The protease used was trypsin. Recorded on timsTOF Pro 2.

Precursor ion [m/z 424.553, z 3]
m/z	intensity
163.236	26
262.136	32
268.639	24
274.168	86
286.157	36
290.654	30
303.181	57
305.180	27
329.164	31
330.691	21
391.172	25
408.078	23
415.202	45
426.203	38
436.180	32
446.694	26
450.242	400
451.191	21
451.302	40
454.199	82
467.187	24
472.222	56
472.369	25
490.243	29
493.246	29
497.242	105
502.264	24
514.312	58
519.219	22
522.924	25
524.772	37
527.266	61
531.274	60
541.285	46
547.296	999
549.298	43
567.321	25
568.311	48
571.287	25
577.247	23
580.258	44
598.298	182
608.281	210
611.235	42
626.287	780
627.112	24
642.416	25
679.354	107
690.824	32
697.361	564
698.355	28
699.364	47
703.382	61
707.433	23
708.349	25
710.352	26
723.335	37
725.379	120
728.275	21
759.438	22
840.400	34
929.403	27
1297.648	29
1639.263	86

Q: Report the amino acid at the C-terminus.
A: Arginine, i.e. R.

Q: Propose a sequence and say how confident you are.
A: EERGPGVPFQR, very strong

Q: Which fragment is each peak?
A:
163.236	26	?
262.136	32	?
268.639	24	?
274.168	86	?
286.157	36	?
290.654	30	?
303.181	57	y2
305.180	27	?
329.164	31	?
330.691	21	?
391.172	25	?
408.078	23	?
415.202	45	?
426.203	38	?
436.180	32	?
446.694	26	?
450.242	400	y3
451.191	21	?
451.302	40	?
454.199	82	b4-H2O
467.187	24	?
472.222	56	b4
472.369	25	?
490.243	29	?
493.246	29	?
497.242	105	?
502.264	24	?
514.312	58	?
519.219	22	?
522.924	25	?
524.772	37	?
527.266	61	?
531.274	60	?
541.285	46	?
547.296	999	y4
549.298	43	?
567.321	25	?
568.311	48	?
571.287	25	?
577.247	23	?
580.258	44	?
598.298	182	?
608.281	210	b6-H2O
611.235	42	?
626.287	780	b6
627.112	24	?
642.416	25	?
679.354	107	?
690.824	32	?
697.361	564	?
698.355	28	?
699.364	47	?
703.382	61	y6
707.433	23	?
708.349	25	?
710.352	26	?
723.335	37	?
725.379	120	?
728.275	21	?
759.438	22	?
840.400	34	?
929.403	27	?
1297.648	29	?
1639.263	86	?

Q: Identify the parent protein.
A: Galectin-7 (LGALS7, P47929), residues 73 to 83.

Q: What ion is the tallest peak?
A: That's y4 at m/z 547.296, in other words the last 4 residues (PFQR), charge 1+.